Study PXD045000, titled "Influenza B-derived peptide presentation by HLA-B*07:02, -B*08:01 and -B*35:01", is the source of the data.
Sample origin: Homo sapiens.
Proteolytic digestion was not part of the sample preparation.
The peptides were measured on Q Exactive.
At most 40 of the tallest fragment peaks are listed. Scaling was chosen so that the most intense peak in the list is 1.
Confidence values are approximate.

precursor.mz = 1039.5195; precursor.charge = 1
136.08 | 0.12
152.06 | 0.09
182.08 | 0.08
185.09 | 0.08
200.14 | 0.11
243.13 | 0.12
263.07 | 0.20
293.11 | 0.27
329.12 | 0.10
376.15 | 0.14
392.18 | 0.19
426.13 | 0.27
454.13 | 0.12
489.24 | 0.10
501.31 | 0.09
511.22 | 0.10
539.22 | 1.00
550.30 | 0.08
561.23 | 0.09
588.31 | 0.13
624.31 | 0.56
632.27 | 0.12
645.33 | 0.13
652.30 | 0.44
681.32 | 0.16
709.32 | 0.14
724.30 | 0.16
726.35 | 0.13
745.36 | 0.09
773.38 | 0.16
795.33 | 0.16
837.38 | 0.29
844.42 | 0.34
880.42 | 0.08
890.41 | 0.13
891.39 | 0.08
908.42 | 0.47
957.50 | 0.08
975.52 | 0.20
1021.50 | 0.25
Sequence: IYDM[Oxidation]IGQAI, confident
Modified residues: oxidation on M4
Formula: C46H74N10O15S
Theoretical neutral mass: 1038.5056 Da
Intensity explained: 73%
Cleavages seen: 6 of 8
From protein: E3 ubiquitin-protein ligase UBR4 (UBR4, Q5T4S7)
Neutral mass: 1038.512 Da
Residues the ladder does not order: I1-D3
Assigned peaks:
  136.08 Imm-Y
  263.07 internal DM[Oxidation]
  376.15 internal DM[Oxidation]I
  392.18 b3+
  426.13 internal YDM[Oxidation]
  501.31 y5+
  511.22 a4+
  539.22 b4+
  588.31 b5-CH4SO+
  624.31 a5+
  645.33 b6-CH4SO+
  652.30 b5+
  709.32 b6+
  745.36 y7-H2O+
  773.38 b7-CH4SO+
  837.38 b7+
  844.42 b8-CH4SO+
  880.42 a8+
  890.41 b8-H2O+
  891.39 b8-NH3+
  908.42 b8+
  975.52 p-CH4SO+
  1021.50 p-H2O+